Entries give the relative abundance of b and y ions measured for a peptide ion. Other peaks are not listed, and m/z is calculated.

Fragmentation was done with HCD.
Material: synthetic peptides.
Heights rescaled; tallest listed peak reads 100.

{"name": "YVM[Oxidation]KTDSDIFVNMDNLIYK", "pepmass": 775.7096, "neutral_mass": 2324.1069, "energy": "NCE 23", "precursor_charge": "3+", "msms": {"147.113": [11, "y1"],"263.139": [6, "b2"],"310.176": [24, "y2"],"423.260": [10, "y3"],"478.705": [7, "b8²⁺"],"505.752": [7, "y8²⁺"],"535.247": [22, "b9²⁺"],"555.287": [11, "y9²⁺"],"608.781": [45, "b10²⁺"],"628.821": [9, "y10²⁺"],"650.387": [11, "y5"],"658.316": [25, "b11²⁺"],"715.337": [17, "b12²⁺"],"765.414": [42, "y6"],"780.857": [7, "b13²⁺"],"786.392": [6, "y13²⁺"],"896.455": [30, "y7"],"951.934": [6, "b16²⁺"],"956.403": [23, "b8"],"1010.498": [100, "y8"],"1031.995": [5, "y17²⁺"],"1069.487": [49, "b9"],"1109.566": [30, "y9"],"1216.555": [28, "b10"],"1256.634": [11, "y10"],"1315.624": [5, "b11"]}}

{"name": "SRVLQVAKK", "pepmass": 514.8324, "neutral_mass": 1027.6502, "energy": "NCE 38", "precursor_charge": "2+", "msms": {"147.113": [77, "y1"],"244.140": [8, "b2"],"275.208": [40, "y2"],"292.679": [18, "b5²⁺"],"342.214": [4, "b6²⁺"],"343.209": [6, "b3"],"346.245": [10, "y3"],"445.313": [8, "y4"],"456.293": [27, "b4"],"573.372": [3, "y5"],"584.352": [100, "b5"],"683.420": [68, "b6"],"686.456": [4, "y6"],"754.457": [79, "b7"],"785.524": [5, "y7"],"882.552": [52, "b8"]}}

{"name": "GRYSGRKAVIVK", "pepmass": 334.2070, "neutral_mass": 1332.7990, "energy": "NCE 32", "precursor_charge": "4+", "msms": {"147.113": [100, "y1"],"180.136": [4, "y3²⁺"],"214.130": [33, "b2"],"246.181": [68, "y2"],"292.831": [7, "b8³⁺"],"325.854": [3, "b9³⁺"],"339.178": [22, "b6²⁺"],"359.265": [18, "y3"],"377.193": [8, "b3"],"403.225": [95, "b7²⁺"],"438.744": [64, "b8²⁺"],"464.225": [5, "b4"],"488.278": [36, "b9²⁺"],"521.247": [8, "b5"],"544.820": [8, "b10²⁺"],"677.348": [5, "b6"]}}

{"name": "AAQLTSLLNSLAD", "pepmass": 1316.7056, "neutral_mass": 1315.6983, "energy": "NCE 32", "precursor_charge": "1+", "msms": {"143.081": [15, "b2"],"205.082": [4, "y2"],"271.140": [100, "b3"],"384.224": [61, "b4"],"485.272": [48, "b5"],"572.304": [34, "b6"],"685.388": [44, "b7"],"798.472": [30, "b8"],"912.515": [5, "b9"],"999.547": [15, "b10"]}}

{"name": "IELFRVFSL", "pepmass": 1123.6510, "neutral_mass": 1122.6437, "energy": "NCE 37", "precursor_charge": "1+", "msms": {"243.134": [84, "b2"],"356.218": [41, "b3"],"659.388": [24, "b5"],"768.440": [11, "y6"],"881.524": [20, "y7"],"1010.567": [100, "y8"]}}

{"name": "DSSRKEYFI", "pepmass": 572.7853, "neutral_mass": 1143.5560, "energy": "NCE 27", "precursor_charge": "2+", "msms": {"132.102": [10, "y1"],"203.066": [7, "b2"],"279.170": [38, "y2"],"352.172": [2, "b6²⁺"],"433.704": [16, "b7²⁺"],"442.234": [4, "y3"],"446.199": [5, "b4"],"471.756": [6, "y7²⁺"],"507.238": [100, "b8²⁺"],"515.272": [51, "y8²⁺"],"574.294": [8, "b5"],"699.371": [2, "y5"],"703.337": [23, "b6"],"866.400": [29, "b7"],"942.504": [3, "y7"],"1013.469": [8, "b8"]}}

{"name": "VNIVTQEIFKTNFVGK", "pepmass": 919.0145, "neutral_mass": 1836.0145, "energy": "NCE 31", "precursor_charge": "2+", "msms": {"147.113": [7, "y1"],"204.134": [23, "y2"],"214.119": [100, "b2"],"303.203": [8, "y3"],"327.203": [61, "b3"],"426.271": [8, "b4"],"450.271": [4, "y4"],"527.308": [4, "y9²⁺"],"527.319": [4, "b5"],"564.314": [6, "y5"],"591.830": [1, "y10²⁺"],"637.361": [2, "b11²⁺"],"655.377": [3, "b6"],"655.859": [1, "y11²⁺"],"665.362": [13, "y6"],"694.383": [1, "b12²⁺"],"706.383": [7, "y12²⁺"],"755.917": [5, "y13²⁺"],"767.917": [2, "b13²⁺"],"784.420": [7, "b7"],"793.457": [11, "y7"],"812.459": [5, "y14²⁺"],"869.480": [4, "y15²⁺"],"897.504": [2, "b8"],"940.525": [19, "y8"],"1044.572": [1, "b9"],"1053.609": [10, "y9"],"1182.652": [13, "y10"],"1310.710": [6, "y11"],"1387.758": [1, "b12"],"1411.758": [26, "y12"],"1510.826": [9, "y13"],"1534.826": [1, "b13"],"1623.911": [2, "y14"]}}

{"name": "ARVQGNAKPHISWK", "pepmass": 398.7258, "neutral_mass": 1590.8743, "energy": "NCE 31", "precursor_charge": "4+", "msms": {"147.113": [52, "y1"],"228.146": [65, "b2"],"256.651": [3, "b5²⁺"],"267.158": [8, "y4²⁺"],"322.855": [3, "y8³⁺"],"327.214": [46, "b3"],"333.192": [30, "y2"],"335.687": [21, "y5²⁺"],"353.865": [5, "b10³⁺"],"360.870": [3, "y9³⁺"],"379.877": [2, "y10³⁺"],"384.214": [67, "y6²⁺"],"420.224": [79, "y3"],"420.570": [5, "b12³⁺"],"422.563": [1, "y11³⁺"],"448.261": [28, "y7²⁺"],"455.272": [25, "b4"],"461.764": [7, "b9²⁺"],"482.597": [2, "b13³⁺"],"483.780": [30, "y8²⁺"],"507.620": [5, "y13³⁺"],"512.294": [37, "b5"],"530.294": [84, "b10²⁺"],"533.308": [44, "y4"],"540.801": [11, "y9²⁺"],"569.312": [22, "y10²⁺"],"586.836": [4, "b11²⁺"],"626.337": [14, "b6"],"630.352": [4, "b12²⁺"],"633.341": [1, "y11²⁺"],"670.367": [20, "y5"],"697.374": [10, "b7"],"767.420": [100, "y6"],"825.469": [6, "b8"],"895.515": [4, "y7"],"922.522": [1, "b9"],"966.552": [4, "y8"]}}

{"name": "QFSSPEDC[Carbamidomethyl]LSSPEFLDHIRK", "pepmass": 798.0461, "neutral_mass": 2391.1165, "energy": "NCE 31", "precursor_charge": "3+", "msms": {"147.113": [26, "y1"],"276.134": [31, "b2"],"277.182": [20, "y4²⁺"],"303.214": [12, "y2"],"363.166": [15, "b3"],"416.298": [17, "y3"],"464.772": [19, "y7²⁺"],"553.357": [82, "y4"],"577.819": [54, "y9²⁺"],"621.336": [26, "y10²⁺"],"664.852": [37, "y11²⁺"],"668.384": [36, "y5"],"781.468": [20, "y6"],"801.409": [16, "y13²⁺"],"858.922": [27, "y14²⁺"],"923.444": [22, "y15²⁺"],"928.536": [37, "y7"],"971.970": [100, "y16²⁺"],"1015.486": [23, "y17²⁺"],"1057.579": [16, "y8"],"1059.002": [34, "y18²⁺"],"1154.632": [98, "y9"],"1241.664": [24, "y10"],"1328.696": [43, "y11"]}}